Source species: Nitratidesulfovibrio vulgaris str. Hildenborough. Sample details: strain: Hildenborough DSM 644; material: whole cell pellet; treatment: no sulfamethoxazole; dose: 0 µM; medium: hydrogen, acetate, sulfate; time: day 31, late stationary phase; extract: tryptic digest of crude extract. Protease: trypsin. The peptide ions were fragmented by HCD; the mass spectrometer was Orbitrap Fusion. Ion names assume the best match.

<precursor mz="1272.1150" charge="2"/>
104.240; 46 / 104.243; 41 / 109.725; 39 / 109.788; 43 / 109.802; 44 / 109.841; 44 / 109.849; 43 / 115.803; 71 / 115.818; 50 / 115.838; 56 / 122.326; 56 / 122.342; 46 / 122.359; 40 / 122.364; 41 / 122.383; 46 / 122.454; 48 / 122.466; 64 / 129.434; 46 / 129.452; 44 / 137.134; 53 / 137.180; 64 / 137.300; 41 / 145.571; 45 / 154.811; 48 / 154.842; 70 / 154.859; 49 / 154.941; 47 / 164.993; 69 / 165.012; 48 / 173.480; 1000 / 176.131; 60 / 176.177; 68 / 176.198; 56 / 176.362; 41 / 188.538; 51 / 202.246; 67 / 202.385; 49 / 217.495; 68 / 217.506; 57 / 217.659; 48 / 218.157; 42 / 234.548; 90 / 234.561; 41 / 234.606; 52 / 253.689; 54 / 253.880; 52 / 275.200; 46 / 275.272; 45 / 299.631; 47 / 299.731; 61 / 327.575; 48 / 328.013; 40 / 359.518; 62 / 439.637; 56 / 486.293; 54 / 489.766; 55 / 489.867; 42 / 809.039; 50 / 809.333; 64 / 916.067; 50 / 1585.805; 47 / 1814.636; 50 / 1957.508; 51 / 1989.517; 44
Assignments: 486.29 [y4], 1585.81 [y14]
Leading candidate: LEVMDLADAPADAWTSEELPELK
Estimated confidence: 0.60
Other contenders: other (0.40)